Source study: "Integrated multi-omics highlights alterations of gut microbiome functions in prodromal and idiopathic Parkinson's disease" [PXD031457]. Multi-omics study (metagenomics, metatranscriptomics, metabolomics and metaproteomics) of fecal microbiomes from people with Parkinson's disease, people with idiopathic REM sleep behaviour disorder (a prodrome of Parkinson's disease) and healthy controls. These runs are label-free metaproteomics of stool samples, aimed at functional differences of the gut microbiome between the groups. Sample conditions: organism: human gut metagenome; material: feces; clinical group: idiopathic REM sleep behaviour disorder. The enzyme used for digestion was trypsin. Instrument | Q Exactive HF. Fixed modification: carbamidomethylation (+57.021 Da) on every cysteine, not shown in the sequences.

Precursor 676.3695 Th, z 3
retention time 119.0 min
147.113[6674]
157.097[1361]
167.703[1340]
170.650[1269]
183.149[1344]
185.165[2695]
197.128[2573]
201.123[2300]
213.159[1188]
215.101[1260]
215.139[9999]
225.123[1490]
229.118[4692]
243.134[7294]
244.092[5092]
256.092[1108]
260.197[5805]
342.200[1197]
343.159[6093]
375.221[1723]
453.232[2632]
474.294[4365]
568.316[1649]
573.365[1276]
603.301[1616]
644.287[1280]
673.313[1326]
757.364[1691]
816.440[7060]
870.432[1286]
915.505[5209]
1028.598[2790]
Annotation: 147.113 is y1, 185.165 is LV-CO internal, 201.123 is ID-CO internal, 213.159 is LV internal, 215.101 is VD internal, 215.139 is a2, 225.123 is b2-H2O, 229.118 is ID internal, 243.134 is b2, 244.092 is DQ internal, 260.197 is y2, 342.200 is IID internal, 343.159 is VDQ internal, 375.221 is y3, 453.232 is b4-H2O, 474.294 is y4, 573.365 is y5, 757.364 is b7, 816.440 is y7, 915.505 is y8, 1028.598 is y9
Putative peptide: EIIDASQLELVDQVVDIK, secure
PTMs: none; Theoretical neutral mass: 2026.0834 Da; Error: +1.6 ppm; Bond coverage: 10 of 17; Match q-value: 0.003; Measured neutral mass: 2026.087 Da